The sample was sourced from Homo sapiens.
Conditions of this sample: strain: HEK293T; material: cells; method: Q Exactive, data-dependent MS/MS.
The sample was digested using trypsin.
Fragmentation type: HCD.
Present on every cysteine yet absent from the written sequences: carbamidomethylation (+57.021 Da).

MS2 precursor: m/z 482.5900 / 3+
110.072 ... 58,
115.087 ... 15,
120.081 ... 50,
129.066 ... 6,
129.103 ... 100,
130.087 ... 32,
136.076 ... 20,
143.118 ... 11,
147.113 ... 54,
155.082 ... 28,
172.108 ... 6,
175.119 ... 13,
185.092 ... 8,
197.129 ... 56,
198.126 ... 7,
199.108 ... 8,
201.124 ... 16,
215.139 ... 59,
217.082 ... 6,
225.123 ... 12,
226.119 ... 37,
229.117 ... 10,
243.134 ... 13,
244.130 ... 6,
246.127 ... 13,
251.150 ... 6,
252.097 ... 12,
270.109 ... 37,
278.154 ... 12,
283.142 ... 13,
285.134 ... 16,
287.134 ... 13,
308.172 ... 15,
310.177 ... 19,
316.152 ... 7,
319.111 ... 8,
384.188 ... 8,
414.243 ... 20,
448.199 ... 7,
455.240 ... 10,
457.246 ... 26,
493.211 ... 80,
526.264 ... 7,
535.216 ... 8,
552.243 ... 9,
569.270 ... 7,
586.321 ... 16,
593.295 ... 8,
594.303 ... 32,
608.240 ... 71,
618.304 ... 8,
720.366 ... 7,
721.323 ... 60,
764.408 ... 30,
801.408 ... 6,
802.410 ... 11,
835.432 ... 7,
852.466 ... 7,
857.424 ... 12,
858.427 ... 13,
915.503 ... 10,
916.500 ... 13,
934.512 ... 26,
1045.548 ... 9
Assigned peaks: 129.10: y1-H2O+ | 110.07: H immonium | 147.11: y1+ | 120.08: F immonium | 270.11: b2-NH3+ | 594.30: y4+ | 130.09: y1-NH3+ | 764.41: y6+ | 934.51: y8+ | 457.25: y3+ | 136.08: Y immonium | 310.18: y2+ | 285.13: b5++ | 308.17: GLH internal | 287.13: b2+ | 283.14: PQG internal | 455.24: GLHF internal | 552.24: b5-NH3+ | 1045.55: y9-NH3+ | 384.19: b3+ | 448.20: HFY internal | 569.27: b5+ | 835.43: b8-NH3+ | 852.47: b8+ | 172.11: b1+
Best match: (carb)-KDPQGLGLHFYK, 0.99
Mods: carbamylation on the N-terminus
Elemental formula: C67H100N18O18
Monoisotopic mass: 1444.7463 Da
Precursor mass error: +1.3 ppm
Source protein: Nuclear pore complex protein Nup155 (NUP155, O75694)
Residues: 940-951